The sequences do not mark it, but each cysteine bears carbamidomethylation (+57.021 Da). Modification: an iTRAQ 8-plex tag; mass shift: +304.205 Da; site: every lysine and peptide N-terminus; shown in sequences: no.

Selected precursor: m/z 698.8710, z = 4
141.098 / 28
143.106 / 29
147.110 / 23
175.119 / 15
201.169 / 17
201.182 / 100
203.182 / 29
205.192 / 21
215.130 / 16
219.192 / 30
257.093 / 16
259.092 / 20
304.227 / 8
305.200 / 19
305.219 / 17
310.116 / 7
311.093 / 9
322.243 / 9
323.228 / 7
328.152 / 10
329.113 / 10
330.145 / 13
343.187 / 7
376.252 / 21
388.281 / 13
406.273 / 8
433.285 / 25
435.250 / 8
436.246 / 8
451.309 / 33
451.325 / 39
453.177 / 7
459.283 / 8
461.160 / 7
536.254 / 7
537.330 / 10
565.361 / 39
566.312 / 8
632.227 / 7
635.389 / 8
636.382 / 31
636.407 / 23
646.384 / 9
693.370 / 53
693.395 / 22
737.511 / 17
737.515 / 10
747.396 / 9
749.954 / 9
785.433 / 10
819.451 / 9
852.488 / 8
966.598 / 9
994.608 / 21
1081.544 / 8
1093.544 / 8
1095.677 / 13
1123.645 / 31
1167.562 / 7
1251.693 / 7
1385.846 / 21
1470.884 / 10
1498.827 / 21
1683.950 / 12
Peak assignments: 433.285 is b2^2, 451.325 is y1, 565.361 is y2, 636.407 is y3, 693.370 is b6^2, 737.511 is b1, 785.433 is b8^2, 966.598 is a3, 994.608 is b3, 1123.645 is b4, 1498.827 is b7
Call: KQEEFDIANNGSSQANK, 0.99
Modifications: only the fixed ones | Elemental formula: C98[13C]21H194N33[15N]3O40 | Calculated mass: 2791.4869 Da | Intensity explained: 26% | Cleavages seen: 10 of 16 | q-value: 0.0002 | Protein match: Tripeptidyl-peptidase 2 (Tpp2, Q64560) | Protein's organism: Rattus norvegicus | Order not fixed by the main ion series: F5-D6, N9-Q14

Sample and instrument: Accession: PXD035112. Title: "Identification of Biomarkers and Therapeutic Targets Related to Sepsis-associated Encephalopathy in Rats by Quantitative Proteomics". Sample origin: Rattus norvegicus. Sample details: strain: Sprague-Dawley; material: whole brain tissue; time: 24 h after surgery; mixed groups: cecal ligation and puncture sepsis and sham surgery. The protease here was trypsin. Recorded on TripleTOF 5600.